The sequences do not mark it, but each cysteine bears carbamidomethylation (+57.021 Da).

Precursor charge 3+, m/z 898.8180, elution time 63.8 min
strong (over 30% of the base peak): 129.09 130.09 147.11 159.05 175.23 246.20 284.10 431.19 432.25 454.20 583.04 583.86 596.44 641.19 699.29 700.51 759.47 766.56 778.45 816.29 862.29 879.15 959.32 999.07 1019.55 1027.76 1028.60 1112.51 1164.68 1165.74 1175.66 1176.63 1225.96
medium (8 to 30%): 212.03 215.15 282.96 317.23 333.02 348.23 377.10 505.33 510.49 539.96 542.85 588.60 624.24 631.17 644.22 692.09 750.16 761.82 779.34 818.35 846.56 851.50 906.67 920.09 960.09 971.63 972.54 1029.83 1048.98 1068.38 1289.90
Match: AMNNPIHPTGGITILHGSLAPEGAVVK
Confidence in the match: highly likely, 90%
PTMs: none | Precursor error: -0.0 ppm | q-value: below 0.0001 | Organism: Mycolicibacterium smegmatis
Fragment assignments: 129.09 y1-H2O+ | 147.11 y1+ | 175.23 a2+ | 246.20 y2+ | 317.23 b3+ | 431.19 b4+ | 583.04 y12++ | 624.24 b6-NH3+ | 641.19 b6+ | 699.29 y7+ | 778.45 b7+ | 779.34 b7+ iso1 | 906.67 b18++ | 959.32 y20++ | 1027.76 y21++ | 1164.68 y12+ | 1165.74 y12+ iso1 | 1175.66 b24++

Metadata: The sample originates from Mycolicibacterium smegmatis. Recorded for this sample: material: whole cells; medium: Middlebrook 7H9; time: mid-exponential phase (OD600 0.8); genotype: nagA deletion mutant. Peptides were generated by digestion with trypsin. The experiment used Orbitrap Fusion as its mass spectrometer. Fragment m/z values are accurate only to about 0.5.